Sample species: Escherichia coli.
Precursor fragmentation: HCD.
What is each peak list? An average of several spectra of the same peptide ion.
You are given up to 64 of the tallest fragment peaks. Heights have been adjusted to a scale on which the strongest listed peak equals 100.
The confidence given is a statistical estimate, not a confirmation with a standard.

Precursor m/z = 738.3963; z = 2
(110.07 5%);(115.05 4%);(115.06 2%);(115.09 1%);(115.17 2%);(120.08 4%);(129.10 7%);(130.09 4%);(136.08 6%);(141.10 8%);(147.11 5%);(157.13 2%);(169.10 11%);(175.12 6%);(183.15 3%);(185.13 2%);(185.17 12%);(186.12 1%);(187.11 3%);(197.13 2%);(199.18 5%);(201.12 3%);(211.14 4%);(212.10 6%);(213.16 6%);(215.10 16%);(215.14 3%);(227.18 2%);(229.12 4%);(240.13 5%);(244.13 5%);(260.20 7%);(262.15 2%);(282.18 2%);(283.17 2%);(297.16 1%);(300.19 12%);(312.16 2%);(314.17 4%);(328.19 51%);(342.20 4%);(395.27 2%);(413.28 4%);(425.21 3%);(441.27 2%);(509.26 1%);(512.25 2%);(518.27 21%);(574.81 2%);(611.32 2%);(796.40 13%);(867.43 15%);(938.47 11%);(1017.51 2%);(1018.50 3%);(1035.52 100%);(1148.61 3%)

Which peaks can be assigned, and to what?
175.12 -> y1 +R; 262.15 -> y2 +S; 425.21 -> y3 +Y; 796.40 -> y7; 867.43 -> y8 +A; 938.47 -> y9 +A; 1035.52 -> y10 +P; 518.27 -> y10²⁺; 1148.61 -> y11 +L; 574.81 -> y11²⁺; 215.10 -> b2 +VD; 328.19 -> b3 +L; 441.27 -> b4 +L; 1017.51 -> y10-H2O; 1018.50 -> y10-NH3; 509.26 -> y10-H2O²⁺; 187.11 -> a2; 300.19 -> a3; 413.28 -> a4; 141.10 -> int PA-CO; 169.10 -> int PA; 183.15 -> int LP-CO; 199.18 -> int LL-CO; 201.12 -> int DL-CO; 211.14 -> int LP; 227.18 -> int LL; 229.12 -> int DL; 240.13 -> int PAA; 282.18 -> int LPA; 297.16 -> int PAAG; 342.20 -> int DLL; 395.27 -> int LLPA; 512.25 -> int PAAGSQ; 136.08 -> immonium Y

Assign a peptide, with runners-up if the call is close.
VDLLPAAGSQVYSR
Certainty: 0.99

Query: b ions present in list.
b2, b3 and b4.